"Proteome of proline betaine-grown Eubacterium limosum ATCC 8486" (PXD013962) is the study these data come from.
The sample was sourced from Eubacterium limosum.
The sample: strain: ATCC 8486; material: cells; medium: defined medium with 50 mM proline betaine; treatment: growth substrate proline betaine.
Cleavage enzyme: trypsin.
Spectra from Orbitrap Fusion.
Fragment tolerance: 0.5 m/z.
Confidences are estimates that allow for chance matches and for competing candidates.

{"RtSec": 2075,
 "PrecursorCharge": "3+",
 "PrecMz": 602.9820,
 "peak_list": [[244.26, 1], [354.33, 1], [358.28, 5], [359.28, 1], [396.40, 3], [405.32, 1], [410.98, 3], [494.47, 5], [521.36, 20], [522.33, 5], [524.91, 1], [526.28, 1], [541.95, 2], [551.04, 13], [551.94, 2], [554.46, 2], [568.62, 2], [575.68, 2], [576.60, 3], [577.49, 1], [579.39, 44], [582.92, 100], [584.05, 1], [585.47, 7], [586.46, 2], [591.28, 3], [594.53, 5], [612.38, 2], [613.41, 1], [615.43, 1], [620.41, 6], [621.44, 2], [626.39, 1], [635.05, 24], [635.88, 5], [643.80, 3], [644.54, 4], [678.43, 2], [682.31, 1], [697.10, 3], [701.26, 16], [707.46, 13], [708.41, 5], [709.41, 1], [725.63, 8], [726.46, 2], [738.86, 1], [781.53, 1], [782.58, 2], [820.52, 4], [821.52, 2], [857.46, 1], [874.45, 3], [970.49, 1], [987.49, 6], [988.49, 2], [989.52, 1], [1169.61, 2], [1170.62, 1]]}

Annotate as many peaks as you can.
mz,ion
358.28,y3
521.36,y4
620.41,y5
707.46,y6
820.52,y7
410.98,y7++
582.92,y10++
874.45,b8
987.49,b9
494.47,b9++
551.04,b10++
594.53,b11++
643.80,b12++
725.63,b13++
782.58,b14++
1169.61,b11-H2O
635.05,b12-H2O++
359.28,y3 isotope
522.33,y4 isotope
621.44,y5 isotope
708.41,y6 isotope
821.52,y7 isotope
988.49,b9 isotope

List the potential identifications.
LDLNEGTMILSVYNPK [99%]

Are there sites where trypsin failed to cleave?
Zero missed sites.

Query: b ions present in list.
b8, b9, b10, b11, b12, b13 and b14.